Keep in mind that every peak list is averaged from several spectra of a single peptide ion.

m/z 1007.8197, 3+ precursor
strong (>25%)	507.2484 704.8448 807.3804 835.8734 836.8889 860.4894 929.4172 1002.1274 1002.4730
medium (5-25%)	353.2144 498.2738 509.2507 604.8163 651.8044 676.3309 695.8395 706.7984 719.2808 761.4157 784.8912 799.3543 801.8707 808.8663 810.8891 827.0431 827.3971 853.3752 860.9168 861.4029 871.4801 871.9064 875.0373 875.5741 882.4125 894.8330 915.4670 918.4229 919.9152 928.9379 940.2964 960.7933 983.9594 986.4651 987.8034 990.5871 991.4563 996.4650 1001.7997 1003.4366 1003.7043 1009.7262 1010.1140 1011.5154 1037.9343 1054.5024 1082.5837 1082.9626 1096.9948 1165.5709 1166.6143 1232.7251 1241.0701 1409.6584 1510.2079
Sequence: LVHTGPGVVSM[Oxidation]AN[Deamidated]AGPNTN[Deamidated]GSQFFIC[Carbamidomethyl]TVK
Assignment confidence: possible, 60%
Could also be: LVHTGPGVVSM[Oxidation]AN[Deamidated]AGPN[Deamidated]TNGSQFFIC[Carbamidomethyl]TVK [unlikely, 25%]; anything else [unlikely, 15%]
The site of the modification is ambiguous.
Annotation (first sequence): y4 = 507.2484 | y14^2 = 807.3804 | y15^2 = 835.8734 | y17^2 = 928.9379 | y19^2 = 1037.9343 | b8 = 761.4157 | b9 = 860.4894 | b12 = 1165.5709 | b14^2 = 676.3309 | b15^2 = 704.8448 | b18^2 = 860.9168 | b19^2 = 918.4229 | b22^2 = 1054.5024 | y15-NH3^2 = 827.3971 | y17-H2O^2 = 919.9152 | b15-H2O^2 = 695.8395 | b17-NH3^2 = 801.8707 | prec-CH4SO^3 = 986.4651 | prec-H2O^3 = 1001.7997 | prec-NH3^3 = 1002.1274 | internal PGVV = 353.2144 | prec-NH3^3 M+1 = 1002.4730

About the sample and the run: The sample derives from Zea mays. Fragmentation: CID.